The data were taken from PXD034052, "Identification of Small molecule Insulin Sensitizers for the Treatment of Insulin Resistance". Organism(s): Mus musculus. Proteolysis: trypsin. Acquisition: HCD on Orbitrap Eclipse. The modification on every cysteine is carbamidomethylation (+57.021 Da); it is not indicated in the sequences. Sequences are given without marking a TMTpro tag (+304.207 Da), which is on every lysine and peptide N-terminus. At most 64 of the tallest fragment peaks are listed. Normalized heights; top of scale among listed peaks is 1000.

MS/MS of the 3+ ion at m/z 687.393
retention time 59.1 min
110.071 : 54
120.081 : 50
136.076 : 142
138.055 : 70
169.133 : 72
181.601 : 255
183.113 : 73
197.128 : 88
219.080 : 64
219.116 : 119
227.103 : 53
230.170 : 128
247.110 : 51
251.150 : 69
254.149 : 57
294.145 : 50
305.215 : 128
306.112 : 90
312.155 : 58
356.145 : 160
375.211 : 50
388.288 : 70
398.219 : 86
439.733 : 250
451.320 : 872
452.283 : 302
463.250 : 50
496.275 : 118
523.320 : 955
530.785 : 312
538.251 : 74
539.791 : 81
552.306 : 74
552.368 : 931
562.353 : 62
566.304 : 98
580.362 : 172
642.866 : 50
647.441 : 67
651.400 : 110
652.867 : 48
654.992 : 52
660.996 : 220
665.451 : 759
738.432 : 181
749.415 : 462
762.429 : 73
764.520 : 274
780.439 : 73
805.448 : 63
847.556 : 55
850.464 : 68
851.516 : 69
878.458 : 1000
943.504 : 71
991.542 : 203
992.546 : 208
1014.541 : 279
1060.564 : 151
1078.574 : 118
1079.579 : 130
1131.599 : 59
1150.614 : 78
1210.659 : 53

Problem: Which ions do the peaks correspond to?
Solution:
ion	m/z
y1	451.320
y2	552.368
y3	665.451
y4	764.520
b1	452.283
b2	523.320
b4	749.415
b5	878.458
b6	991.542
b7	1078.574
y3-H2O	647.441
y5-CH4SO	847.556
b7-H2O	1060.564
b8-H2O	1131.599
a5	850.464
internal-AM[+15.9949]	219.080
internal-M[+15.9949]V-CO	219.116
internal-PE	227.103
internal-M[+15.9949]V	247.110
internal-SAM[+15.9949]	306.112
internal-PEE	356.145
immonium F	120.081
cleaved tag	305.215
b6 M+1	992.546
b7 M+1	1079.579

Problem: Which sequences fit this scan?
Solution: FAPEEISAM[+15.9949]VLTK, firm, 99%